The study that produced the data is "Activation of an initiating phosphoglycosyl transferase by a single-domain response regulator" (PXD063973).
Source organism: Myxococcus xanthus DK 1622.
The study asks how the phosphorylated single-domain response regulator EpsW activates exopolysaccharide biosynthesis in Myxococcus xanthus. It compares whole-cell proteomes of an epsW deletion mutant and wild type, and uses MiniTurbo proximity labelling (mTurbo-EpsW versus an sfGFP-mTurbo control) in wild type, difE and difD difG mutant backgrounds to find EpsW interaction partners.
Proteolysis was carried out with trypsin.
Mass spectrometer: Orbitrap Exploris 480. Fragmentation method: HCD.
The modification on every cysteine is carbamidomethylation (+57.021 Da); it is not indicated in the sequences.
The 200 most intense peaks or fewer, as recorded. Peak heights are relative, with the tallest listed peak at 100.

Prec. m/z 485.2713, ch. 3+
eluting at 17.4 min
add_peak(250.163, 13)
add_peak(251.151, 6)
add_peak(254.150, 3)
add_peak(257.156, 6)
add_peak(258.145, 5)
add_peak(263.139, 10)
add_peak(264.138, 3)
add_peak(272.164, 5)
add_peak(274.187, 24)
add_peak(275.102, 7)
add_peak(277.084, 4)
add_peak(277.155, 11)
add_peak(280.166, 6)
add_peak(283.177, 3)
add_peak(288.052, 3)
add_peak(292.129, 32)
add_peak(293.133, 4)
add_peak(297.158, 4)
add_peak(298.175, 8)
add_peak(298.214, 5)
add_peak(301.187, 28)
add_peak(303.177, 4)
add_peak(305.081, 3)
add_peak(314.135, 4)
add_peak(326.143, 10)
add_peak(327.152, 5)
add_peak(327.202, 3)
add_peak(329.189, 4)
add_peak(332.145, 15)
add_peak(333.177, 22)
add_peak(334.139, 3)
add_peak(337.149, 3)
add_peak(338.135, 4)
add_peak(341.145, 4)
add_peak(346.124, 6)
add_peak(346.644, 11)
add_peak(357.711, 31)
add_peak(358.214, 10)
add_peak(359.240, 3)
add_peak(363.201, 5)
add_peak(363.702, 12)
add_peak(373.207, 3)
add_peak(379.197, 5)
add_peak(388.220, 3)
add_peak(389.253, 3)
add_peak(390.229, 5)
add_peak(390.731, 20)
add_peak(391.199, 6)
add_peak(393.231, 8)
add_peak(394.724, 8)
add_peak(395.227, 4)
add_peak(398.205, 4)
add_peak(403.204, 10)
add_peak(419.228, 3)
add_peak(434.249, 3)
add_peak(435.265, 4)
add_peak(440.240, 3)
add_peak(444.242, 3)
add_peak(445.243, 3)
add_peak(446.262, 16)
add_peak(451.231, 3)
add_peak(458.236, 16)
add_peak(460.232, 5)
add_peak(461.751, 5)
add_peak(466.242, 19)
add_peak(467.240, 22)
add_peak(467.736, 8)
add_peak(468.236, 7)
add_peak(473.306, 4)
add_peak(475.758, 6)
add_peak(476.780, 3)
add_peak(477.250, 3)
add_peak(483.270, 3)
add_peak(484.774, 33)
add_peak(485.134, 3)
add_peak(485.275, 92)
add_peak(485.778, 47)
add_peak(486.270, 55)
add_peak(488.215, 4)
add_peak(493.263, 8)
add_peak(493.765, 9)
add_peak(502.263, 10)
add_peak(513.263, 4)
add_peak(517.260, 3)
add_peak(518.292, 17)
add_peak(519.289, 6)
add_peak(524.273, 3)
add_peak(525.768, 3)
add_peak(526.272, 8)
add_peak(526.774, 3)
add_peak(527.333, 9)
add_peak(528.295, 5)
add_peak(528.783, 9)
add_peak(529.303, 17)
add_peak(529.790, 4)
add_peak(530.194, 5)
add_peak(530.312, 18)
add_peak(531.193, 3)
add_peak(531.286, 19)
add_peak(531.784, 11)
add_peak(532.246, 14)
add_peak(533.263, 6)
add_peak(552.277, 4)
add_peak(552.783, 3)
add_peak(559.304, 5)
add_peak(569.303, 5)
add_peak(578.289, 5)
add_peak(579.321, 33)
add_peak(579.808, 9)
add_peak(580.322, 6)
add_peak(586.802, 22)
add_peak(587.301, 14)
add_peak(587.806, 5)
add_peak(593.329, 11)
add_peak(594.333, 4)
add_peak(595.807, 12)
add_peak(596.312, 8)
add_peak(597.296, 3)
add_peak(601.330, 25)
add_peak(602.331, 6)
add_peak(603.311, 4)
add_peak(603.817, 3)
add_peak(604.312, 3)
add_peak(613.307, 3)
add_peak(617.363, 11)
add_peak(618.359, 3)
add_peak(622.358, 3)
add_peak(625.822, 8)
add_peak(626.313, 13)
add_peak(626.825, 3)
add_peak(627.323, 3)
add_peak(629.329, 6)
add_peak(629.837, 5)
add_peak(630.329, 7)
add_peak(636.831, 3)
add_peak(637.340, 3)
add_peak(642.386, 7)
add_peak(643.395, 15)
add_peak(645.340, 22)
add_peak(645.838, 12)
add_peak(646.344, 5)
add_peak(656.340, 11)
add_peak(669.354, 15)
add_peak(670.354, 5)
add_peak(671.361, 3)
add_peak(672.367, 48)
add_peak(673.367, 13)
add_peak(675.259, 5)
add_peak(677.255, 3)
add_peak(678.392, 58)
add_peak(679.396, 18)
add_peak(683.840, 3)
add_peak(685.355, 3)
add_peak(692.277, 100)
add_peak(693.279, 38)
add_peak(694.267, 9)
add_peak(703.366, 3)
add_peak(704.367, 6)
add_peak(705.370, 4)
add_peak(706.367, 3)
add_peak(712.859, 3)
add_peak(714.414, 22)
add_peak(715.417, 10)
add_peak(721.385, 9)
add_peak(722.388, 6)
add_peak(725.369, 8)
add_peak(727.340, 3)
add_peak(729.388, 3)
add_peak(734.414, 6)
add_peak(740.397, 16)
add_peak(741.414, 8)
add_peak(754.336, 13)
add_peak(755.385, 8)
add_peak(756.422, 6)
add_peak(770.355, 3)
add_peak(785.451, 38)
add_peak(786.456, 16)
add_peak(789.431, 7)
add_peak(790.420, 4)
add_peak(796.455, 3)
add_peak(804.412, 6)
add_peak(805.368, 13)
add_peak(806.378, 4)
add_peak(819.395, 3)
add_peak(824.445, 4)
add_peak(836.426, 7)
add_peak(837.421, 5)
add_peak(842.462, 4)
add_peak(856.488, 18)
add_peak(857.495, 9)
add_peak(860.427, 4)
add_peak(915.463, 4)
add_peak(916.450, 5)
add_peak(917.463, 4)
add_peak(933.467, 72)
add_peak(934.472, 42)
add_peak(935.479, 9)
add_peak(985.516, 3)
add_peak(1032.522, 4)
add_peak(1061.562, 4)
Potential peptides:
* KVESPAGAPVELTR (strong)
Modified residues: none
Elemental formula: C63H108N18O21
Theoretical neutral mass: 1452.7936 Da
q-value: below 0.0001
Source protein: DNA-binding response regulator PhoP3 (phoP3, Q1CYI6)
Location: 146-159
Protein's organism: Myxococcus xanthus
Observed mass: 1452.792 Da
Stretches of unproven order: K1-S4, P5-A6, L12-R14
Fragment annotation: 357.71 y6^2, 358.21 y6^2 iso1, 389.25 y3, 393.23 y7^2, 419.23 b9^2, 444.24 b4, 485.28 precursor^3, 518.29 y4, 524.27 b5-17, 617.36 y5, 669.35 b7, 670.35 b7 iso1, 671.36 b7 iso2, 714.41 y6, 715.42 y6 iso1, 740.40 b8, 785.45 y7, 786.46 y7 iso1, 842.46 y8
Looks chimeric with: YVEKPDQFIGEK (3+), giving 263.14 b2, 333.18 y3, 446.26 y4, 593.33 y5, 721.39 y6, 933.47 y8, 1061.56 y9